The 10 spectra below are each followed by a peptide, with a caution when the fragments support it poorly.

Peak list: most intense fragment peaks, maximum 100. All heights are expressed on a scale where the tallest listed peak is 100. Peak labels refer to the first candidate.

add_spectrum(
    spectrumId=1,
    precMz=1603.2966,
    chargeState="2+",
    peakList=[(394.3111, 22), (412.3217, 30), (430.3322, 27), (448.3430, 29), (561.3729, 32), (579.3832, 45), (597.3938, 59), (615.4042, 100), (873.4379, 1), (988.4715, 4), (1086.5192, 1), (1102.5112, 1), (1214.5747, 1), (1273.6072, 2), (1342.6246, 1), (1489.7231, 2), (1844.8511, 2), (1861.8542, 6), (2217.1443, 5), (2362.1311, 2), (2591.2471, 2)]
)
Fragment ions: 988.4715 (b8); 1102.5112 (b9)
Plausible peptides:
  [+57.0215]-FQVEQIGENKYRFFLGNQFGDSQQLR (less likely)
  FQVE[+57.0215]QIGENKYRFFLGNQFGDSQQLR (less likely)
  FQVEQIGE[+57.0215]NKYRFFLGNQFGDSQQLR (less likely)

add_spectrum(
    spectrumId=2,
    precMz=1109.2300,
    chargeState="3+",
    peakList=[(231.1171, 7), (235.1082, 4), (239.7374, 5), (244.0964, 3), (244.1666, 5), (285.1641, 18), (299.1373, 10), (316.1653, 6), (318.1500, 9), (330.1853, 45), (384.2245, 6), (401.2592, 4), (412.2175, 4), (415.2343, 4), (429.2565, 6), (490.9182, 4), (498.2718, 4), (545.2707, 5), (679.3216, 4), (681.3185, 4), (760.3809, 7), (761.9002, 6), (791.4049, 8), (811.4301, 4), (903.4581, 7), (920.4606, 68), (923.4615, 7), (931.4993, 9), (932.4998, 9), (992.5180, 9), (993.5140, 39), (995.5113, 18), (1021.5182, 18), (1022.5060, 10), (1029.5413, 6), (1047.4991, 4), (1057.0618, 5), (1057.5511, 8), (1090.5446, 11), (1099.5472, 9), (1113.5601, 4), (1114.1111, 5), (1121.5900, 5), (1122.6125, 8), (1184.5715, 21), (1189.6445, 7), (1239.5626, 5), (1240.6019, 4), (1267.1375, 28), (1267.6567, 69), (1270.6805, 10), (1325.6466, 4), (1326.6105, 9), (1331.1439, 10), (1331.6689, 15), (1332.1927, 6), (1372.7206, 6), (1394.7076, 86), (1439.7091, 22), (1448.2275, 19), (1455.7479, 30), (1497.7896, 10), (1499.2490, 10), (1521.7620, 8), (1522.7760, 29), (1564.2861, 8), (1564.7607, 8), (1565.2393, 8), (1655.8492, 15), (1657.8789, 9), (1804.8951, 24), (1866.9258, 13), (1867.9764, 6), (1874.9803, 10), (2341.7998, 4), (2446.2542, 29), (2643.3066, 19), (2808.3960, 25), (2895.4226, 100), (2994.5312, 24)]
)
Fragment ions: 2895.4226 (y25); 1394.7076 (y12); 920.4606 (y8); 330.1853 (b3); 1522.7760 (y13); 2446.2542 (y21); 1267.1375 (y22²⁺); 2808.3960 (y24); 2994.5312 (y26); 1439.7091 (y25-NH3²⁺); 1184.5715 (y10); 2643.3066 (y23-H2O); 1448.2275 (y25²⁺); 1021.5182 (y9); 1866.9258 (y16); 1331.1439 (y23²⁺); 318.1500 (MVS internal); 791.4049 (b7); 231.1171 (VM internal); 429.2565 (b4); 761.9002 (y13²⁺); 1113.5601 (y19²⁺); 235.1082 (SF internal); 498.2718 (b5-H2O); 401.2592 (a4)
Plausible peptides:
  VVMVSFQSGYLFVQTDKPIYTPGSNVQYR with an M+2 precursor (highly likely)
Formula: C153H231N37O44S | Explained intensity: 53% | Species: Danio rerio | Residues whose order the peaks leave open: V1-M3, G9-Y10, L11-V13, Q14-D16, P18-I19, P22-R29

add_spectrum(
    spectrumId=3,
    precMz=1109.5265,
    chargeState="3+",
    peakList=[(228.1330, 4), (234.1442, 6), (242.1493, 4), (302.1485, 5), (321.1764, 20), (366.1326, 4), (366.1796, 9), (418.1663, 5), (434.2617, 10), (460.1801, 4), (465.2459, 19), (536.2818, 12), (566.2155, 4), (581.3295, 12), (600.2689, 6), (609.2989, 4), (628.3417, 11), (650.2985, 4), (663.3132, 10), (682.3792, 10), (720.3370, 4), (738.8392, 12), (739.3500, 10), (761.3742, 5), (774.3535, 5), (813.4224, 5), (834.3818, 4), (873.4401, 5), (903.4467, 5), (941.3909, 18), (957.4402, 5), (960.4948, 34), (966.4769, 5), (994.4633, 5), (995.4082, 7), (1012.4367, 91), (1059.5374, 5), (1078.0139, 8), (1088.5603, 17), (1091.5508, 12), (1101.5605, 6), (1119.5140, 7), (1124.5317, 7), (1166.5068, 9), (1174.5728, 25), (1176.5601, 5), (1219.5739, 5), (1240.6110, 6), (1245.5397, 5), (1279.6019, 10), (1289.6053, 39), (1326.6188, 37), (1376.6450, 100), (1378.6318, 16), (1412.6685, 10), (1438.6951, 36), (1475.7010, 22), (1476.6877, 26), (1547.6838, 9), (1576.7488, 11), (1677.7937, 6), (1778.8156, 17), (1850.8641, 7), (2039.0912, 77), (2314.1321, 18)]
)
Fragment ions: 1376.6450 (y12); 1012.4367 (b9); 1289.6053 (y11); 960.4948 (y8); 1476.6877 (b14); 1174.5728 (y10); 1475.7010 (y13); 321.1764 (y3); 465.2459 (PGPNV internal); 2314.1321 (y22); 941.3909 (b8); 738.8392 (b14²⁺); 536.2818 (PGPNVA internal); 581.3295 (y5); 1576.7488 (y14); 663.3132 (b6); 434.2617 (y4); 682.3792 (y6); 1547.6838 (b15); 1166.5068 (b11); 366.1796 (PGPN internal); 1850.8641 (b18); 995.4082 (b9-NH3); 1677.7937 (y15); 234.1442 (y2); 1059.5374 (y9); 1245.5397 (b12-H2O); 774.3535 (b15²⁺); 813.4224 (y7); 966.4769 (b19-H2O²⁺)
Plausible peptides:
  KFGNSEYDAPGPNVATTTVSDDVFMTFISSK with an M+1 precursor (almost certain)
Formula: C147H221N35O51S | Explained intensity: 60% | Species: Danio rerio | Residues whose order the peaks leave open: K1-E6, Y7-D8, P10-G11, P12-V14, S30-K31

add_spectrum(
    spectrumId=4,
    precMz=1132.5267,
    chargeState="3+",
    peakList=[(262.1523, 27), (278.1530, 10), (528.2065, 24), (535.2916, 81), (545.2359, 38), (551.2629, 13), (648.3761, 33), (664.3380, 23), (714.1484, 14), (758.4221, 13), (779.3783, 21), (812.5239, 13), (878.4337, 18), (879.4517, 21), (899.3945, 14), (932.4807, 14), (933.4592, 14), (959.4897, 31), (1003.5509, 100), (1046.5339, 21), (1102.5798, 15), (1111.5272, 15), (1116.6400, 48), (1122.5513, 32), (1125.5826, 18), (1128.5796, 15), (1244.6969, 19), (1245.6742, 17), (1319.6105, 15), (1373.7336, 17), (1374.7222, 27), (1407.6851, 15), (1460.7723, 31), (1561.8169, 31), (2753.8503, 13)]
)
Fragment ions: 1003.5509 (y9); 535.2916 (y5); 1116.6400 (y10); 545.2359 (b5); 648.3761 (y6); 1460.7723 (y13); 1561.8169 (y14); 528.2065 (b5-NH3); 879.4517 (y16-H2O²⁺); 1244.6969 (y11); 1373.7336 (y12); 899.3945 (b8); 278.1530 (y2)
Plausible peptides:
  GPENFPEQEGC[+57.0215]LC[+57.0215]TDVTSEQLNQLLGSIMK with an M+1 precursor (highly likely)
Formula: C142H228N38O52S3 | Explained intensity: 54% | Species: Danio rerio | Residues whose order the peaks leave open: G1-F5, P6-Q8, E9-V16, N22-L24, G26-I28, M29-K30

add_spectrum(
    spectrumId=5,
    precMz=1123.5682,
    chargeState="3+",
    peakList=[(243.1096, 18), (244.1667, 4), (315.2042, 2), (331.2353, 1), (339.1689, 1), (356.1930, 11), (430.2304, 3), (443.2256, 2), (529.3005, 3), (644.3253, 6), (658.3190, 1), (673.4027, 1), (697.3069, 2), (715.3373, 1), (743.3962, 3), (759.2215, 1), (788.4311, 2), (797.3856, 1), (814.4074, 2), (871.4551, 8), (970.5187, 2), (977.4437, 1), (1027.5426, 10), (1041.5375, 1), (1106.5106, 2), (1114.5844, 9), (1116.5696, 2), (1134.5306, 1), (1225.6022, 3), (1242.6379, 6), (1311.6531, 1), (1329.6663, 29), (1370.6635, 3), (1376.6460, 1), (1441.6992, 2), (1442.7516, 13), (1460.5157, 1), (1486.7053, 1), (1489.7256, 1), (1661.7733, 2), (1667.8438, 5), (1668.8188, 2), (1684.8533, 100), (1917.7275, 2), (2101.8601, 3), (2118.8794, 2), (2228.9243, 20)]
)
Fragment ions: 1684.8533 (parent²⁺); 1329.6663 (b11); 243.1096 (b2); 1442.7516 (y13); 356.1930 (b3); 970.5187 (b8); 788.4311 (b6); 1311.6531 (b11-H2O); 339.1689 (b3-NH3)
Plausible peptides:
  QNLYLRAQ[-17.0265]TEEEIFAHLGLEFIPPSERNA (less likely)

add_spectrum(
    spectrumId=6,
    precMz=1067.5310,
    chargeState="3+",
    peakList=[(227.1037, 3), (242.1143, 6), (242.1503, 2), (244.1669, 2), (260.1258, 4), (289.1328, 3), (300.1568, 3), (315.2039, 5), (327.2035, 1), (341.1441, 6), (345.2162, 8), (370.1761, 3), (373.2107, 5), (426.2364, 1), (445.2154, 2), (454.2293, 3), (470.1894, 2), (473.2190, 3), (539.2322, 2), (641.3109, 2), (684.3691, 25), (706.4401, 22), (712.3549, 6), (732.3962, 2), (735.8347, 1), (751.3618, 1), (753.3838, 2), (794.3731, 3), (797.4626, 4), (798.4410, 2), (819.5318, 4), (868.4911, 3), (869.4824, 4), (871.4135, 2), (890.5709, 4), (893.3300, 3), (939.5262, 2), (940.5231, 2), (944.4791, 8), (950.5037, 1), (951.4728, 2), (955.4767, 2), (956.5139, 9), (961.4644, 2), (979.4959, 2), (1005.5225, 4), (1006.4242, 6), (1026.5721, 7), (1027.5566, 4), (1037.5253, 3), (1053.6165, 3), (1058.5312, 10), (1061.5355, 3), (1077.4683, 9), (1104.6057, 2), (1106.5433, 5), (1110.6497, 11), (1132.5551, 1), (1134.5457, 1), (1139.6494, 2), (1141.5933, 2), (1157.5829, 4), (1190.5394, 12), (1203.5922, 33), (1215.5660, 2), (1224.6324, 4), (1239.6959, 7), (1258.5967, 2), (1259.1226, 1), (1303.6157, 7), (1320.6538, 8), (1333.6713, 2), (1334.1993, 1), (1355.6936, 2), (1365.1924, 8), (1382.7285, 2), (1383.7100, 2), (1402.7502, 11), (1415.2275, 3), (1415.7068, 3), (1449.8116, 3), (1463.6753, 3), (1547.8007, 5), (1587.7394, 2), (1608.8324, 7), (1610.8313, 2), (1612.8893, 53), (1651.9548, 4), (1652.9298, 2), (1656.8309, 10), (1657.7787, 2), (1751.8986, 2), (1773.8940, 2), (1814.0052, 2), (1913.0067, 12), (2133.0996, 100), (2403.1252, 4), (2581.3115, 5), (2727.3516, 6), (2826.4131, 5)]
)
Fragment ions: 684.3691 (y7); 1190.5394 (b10); 1077.4683 (b9); 1608.8324 (y16); 1026.5721 (y11); 1303.6157 (b11); 2727.3516 (y25); 1006.4242 (b8); 341.1441 (PEN internal); 315.2039 (y3); 2403.1252 (b21); 797.4626 (y8); 1005.5225 (y19²⁺); 1061.5355 (parent-NH3³⁺); 473.2190 (b4); 1463.6753 (b12); 868.4911 (y9); 370.1761 (PSAN internal); 893.3300 (b7); 955.4767 (y26³⁺); 940.5231 (y10 13C); 939.5262 (y10); 1258.5967 (b22²⁺); 1139.6494 (y12); 470.1894 (PENE internal); 1382.7285 (y14); 445.2154 (EMIA internal); 539.2322 (b9²⁺); 426.2364 (y9-NH3²⁺)
Plausible peptides:
  YTAHC[+57.0215]EMIALLC[+57.0215]KPENELSAAIPSANPAK with an M+1 precursor (almost certain)
Formula: C138H223N37O44S3 | Explained intensity: 23% | Species: Danio rerio | Residues whose order the peaks leave open: Y1-A3, C5-M7, P14-E15, N16-E17, P23-N26, P27-K29

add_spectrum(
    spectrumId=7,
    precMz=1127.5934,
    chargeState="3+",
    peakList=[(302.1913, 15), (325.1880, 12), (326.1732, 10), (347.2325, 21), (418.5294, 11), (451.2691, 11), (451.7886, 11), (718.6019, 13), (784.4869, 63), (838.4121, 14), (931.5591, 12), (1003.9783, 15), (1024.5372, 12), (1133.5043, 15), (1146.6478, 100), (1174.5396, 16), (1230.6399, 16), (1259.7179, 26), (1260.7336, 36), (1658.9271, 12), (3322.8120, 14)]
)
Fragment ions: 1146.6478 (y10); 784.4869 (y7); 1259.7179 (y11); 347.2325 (y3); 1230.6399 (b10); 1003.9783 (b17²⁺); 931.5591 (y8)
Plausible peptides:
  LVSLLDSWC[+57.0215]RPDFSTQTLISQFPQLVLSK with an M+2 precursor (highly likely)
Formula: C154H244N38O45S | Explained intensity: 55% | Species: Danio rerio | Residues whose order the peaks leave open: L1-R10, P11-T17, S20-Q21, P23-V26, L27-K29

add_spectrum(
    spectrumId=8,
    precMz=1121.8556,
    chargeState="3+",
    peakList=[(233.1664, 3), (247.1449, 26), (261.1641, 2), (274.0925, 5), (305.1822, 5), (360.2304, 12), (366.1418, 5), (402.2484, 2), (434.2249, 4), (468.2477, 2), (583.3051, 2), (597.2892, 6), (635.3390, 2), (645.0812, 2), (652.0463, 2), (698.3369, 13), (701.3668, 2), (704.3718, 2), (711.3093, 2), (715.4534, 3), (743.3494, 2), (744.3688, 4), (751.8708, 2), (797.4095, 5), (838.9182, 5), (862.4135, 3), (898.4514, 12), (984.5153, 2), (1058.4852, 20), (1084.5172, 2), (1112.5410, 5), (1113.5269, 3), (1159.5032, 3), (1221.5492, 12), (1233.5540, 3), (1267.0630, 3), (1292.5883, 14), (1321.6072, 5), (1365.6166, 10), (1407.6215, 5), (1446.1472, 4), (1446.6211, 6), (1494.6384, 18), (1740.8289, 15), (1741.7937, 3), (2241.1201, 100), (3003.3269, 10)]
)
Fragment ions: 247.1449 (b2); 1058.4852 (y9); 1494.6384 (y13); 1292.5883 (y11); 698.3369 (y6); 1221.5492 (y10); 360.2304 (b3); 898.4514 (y8); 1365.6166 (y24²⁺); 3003.3269 (y26); 597.2892 (y5); 305.1822 (y3); 797.4095 (y7); 1407.6215 (y12); 434.2249 (y4); 1159.5032 (y20²⁺); 704.3718 (b6)
Plausible peptides:
  VFILC[+57.0215]AQNVLTHDEDISDAYC[+57.0215]TVTYEGTK with an M+1 precursor (highly likely)
Formula: C146H224N36O51S2 | Explained intensity: 47% | Species: Danio rerio | Residues whose order the peaks leave open: V1-F2, L4-C5, Q7-V9, L10-I16, G27-K29

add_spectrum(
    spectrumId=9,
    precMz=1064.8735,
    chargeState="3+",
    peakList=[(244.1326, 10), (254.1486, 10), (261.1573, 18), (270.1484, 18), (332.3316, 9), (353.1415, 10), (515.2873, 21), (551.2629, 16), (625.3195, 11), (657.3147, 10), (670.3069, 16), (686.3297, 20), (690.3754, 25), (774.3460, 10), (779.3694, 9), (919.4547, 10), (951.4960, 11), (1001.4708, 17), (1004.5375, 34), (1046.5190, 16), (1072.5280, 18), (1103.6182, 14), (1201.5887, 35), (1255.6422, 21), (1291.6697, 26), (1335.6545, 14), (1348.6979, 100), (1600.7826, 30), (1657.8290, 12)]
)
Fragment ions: 1201.5887 (b12); 1004.5375 (y9); 1600.7826 (b17); 690.3754 (y6); 1072.5280 (b11); 261.1573 (y2); 1001.4708 (b10); 1103.6182 (y10); 1657.8290 (b18); 244.1326 (y2-NH3)
Plausible peptides:
  EAVDDLGSTLAEVASAAGAVGGM[+15.9949]VNSITQSINK with an M+1 precursor (about even)

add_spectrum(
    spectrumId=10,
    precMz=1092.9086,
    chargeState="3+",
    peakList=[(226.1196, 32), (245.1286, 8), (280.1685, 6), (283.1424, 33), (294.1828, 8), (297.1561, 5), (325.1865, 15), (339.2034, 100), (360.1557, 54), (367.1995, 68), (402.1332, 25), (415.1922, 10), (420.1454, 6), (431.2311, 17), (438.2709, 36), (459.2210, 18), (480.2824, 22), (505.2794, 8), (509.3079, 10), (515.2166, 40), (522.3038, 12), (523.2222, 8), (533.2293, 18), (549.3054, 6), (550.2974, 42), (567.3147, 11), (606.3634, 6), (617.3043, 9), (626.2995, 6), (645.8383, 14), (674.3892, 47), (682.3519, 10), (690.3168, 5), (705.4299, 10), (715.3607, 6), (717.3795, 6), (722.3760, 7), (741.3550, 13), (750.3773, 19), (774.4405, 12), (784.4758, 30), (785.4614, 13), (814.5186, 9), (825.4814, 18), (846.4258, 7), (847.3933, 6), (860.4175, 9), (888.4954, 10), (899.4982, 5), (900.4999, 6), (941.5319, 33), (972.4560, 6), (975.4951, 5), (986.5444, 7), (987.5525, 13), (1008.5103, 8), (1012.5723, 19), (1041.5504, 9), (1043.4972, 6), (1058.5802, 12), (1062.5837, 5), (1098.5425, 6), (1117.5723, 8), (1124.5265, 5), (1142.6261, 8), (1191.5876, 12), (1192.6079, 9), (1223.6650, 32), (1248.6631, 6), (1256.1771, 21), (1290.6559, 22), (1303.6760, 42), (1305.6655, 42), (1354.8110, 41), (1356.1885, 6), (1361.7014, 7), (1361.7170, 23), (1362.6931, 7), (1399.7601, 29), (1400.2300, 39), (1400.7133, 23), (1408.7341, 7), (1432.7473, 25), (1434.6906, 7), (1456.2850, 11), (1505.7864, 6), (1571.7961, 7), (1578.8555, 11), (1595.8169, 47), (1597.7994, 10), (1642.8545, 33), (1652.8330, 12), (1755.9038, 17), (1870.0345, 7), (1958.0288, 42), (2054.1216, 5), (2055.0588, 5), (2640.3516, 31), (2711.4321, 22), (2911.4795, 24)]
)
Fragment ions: 674.3892 (y6); 1595.8169 (b16); 941.5319 (y9); 1223.6650 (y12); 2640.3516 (y26); 1432.7473 (b15); 1361.7170 (b14); 1290.6559 (b13); 750.3773 (b7); 1191.5876 (b12)
Plausible peptides:
  YGVGPYITSGPVVAAYPFDVPGQPGIPQIVAF (highly likely)
Formula: C158H230N34O42 | Explained intensity: 17% | Species: Danio rerio | Residues whose order the peaks leave open: Y1-Y6, T8-V12, P17-V20, P21-Q23, P24-I26, P27-F32

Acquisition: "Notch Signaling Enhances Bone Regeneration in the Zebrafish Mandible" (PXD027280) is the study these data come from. In terms of species, the sample is from Danio rerio. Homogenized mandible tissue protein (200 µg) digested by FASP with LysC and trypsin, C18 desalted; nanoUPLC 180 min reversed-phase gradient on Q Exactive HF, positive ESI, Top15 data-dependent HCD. Proteins were cut into peptides with trypsin. Measurements were performed with Q Exactive HF as the instrument. These are deconvoluted peaks, so an ion of higher charge, the precursor included, can appear at its 1+ m/z.